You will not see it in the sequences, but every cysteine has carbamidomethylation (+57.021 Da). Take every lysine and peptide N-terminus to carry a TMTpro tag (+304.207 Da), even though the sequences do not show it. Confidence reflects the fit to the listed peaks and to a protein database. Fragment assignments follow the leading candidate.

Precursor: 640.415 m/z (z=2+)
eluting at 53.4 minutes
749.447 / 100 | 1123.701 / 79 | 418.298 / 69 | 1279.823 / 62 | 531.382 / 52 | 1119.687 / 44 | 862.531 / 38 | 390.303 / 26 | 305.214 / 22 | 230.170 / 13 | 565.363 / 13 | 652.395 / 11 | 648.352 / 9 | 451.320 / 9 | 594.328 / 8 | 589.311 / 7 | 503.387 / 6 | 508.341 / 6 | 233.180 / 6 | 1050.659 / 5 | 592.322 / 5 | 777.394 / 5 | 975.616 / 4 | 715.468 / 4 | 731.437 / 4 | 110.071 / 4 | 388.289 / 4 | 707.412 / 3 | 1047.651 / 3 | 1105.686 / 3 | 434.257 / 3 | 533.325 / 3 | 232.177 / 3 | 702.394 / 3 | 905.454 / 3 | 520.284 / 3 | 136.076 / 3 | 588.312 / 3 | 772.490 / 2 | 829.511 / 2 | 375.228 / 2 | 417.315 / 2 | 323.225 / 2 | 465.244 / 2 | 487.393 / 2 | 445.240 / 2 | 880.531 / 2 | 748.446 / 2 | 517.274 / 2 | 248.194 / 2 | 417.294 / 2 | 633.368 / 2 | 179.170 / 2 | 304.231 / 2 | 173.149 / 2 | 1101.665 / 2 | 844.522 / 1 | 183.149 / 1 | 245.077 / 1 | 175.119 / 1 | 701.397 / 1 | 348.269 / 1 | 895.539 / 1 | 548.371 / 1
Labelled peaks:
451.320 y1 +K
508.341 y2 +G
565.363 y3 +G
652.395 y4 +S
749.447 y5 +P
375.228 y5++
862.531 y6 +L
418.298 b1 +I
531.382 b2 +L
715.468 b4 +PS
772.490 b5 +G
829.511 b6 +G
731.437 y5-H2O
844.522 y6-H2O
390.303 a1
503.387 a2
1279.823 prec
305.214 tag ion
Leading candidate: ILPSGGK
Estimated confidence: 99%
Elemental formula: C46[13C]14H104N10[15N]4O15; Matched intensity: 62%; Cleavages seen: 6 of 6; Source protein: Metabolism of cobalamin associated B (Mmab, A0ABK0L5G5); Protein positions: 165-171; Species: Rattus norvegicus; Observed mass: 1278.815 Da; Order not shown by the fragments: none

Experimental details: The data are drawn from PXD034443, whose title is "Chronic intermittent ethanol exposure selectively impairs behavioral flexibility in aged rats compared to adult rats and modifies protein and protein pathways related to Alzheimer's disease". The sample was obtained from Rattus norvegicus. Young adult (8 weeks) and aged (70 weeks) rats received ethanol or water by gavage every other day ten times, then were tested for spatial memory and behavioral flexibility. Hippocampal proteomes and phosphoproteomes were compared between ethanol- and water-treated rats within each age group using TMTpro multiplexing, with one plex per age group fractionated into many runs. Conditions of this sample: material: hippocampus; time: young adult (8 weeks old at start); tmt mix: ethanol gavage and water gavage rats; fraction: 18. Digestion of the proteins employed trypsin. Instrument = Q Exactive HF.